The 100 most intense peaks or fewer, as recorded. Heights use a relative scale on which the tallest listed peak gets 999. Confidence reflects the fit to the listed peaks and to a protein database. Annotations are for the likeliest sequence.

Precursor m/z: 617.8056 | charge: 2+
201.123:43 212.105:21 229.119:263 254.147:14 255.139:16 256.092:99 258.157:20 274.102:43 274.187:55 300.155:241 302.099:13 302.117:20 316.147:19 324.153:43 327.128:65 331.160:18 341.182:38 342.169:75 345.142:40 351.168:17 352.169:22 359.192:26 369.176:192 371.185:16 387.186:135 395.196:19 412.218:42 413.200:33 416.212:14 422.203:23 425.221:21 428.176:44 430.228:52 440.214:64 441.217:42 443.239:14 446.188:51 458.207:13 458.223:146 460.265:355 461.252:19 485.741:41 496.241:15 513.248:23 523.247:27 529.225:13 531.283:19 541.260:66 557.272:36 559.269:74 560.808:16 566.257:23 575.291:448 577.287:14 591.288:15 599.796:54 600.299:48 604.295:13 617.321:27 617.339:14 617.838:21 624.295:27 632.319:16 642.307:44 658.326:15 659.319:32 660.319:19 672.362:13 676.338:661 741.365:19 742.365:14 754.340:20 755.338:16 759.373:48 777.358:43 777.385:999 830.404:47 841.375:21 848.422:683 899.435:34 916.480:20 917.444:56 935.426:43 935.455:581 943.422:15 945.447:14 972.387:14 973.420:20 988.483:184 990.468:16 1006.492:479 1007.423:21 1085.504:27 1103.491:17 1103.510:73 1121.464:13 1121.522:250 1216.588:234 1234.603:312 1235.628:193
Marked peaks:
| m/z | ion |
|---|---|
| 777.39 | y6 |
| 848.42 | y7 |
| 676.34 | y5 |
| 935.46 | y8 |
| 1006.49 | y9 |
| 575.29 | y4 |
| 460.27 | y3 |
| 1234.60 | precursor |
| 229.12 | b2 |
| 1121.52 | y10 |
| 300.16 | b3 |
| 369.18 | b4-H2O |
| 988.48 | y9-H2O |
| 458.22 | b5 |
| 387.19 | b4 |
| 256.09 | DAS-H2O internal |
| 559.27 | b6 |
| 1103.51 | y10-H2O |
| 541.26 | b6-H2O |
| 440.21 | b5-H2O |
| 917.44 | y8-H2O |
| 274.19 | y2 |
| 430.23 | a5 |
| 759.37 | y6-H2O |
| 830.40 | y7-H2O |
| 642.31 | b7-H2O |
| 201.12 | a2 |
| 274.10 | DAS internal |
| 345.14 | DASA internal |
| 659.32 | y5-NH3 |
| 359.19 | a4 |
| 660.32 | y5-NH3 isotope |
| 331.16 | ASAT internal |
| 658.33 | y5-H2O |
| 943.42 | b9-H2O |
| 443.24 | y3-NH3 |
Candidate sequences:
#1 LDASATTN[Deamidated]WVR: very strong
Molecular formula: C53H83N15O19; Theoretical neutral mass: 1233.5990 Da; Precursor mass error: -1.9 ppm; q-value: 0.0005; Source protein: Superoxide dismutase (Amuc_1592, B2ULM5); Observed mass: 1233.597 Da; Residues the ladder does not order: V10-R11

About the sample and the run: Sample species: Akkermansia muciniphila ATCC BAA-835. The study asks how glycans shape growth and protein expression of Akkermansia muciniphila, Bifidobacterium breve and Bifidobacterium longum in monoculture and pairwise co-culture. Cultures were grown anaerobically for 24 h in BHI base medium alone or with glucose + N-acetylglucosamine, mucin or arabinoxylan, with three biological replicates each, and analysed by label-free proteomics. The sample: strain: ATCC BAA-835; treatment: monoculture; medium: BHI base medium; material: cell pellet; time: 24 h. Proteolysis was carried out with trypsin. Measurements were performed with timsTOF Pro as the instrument.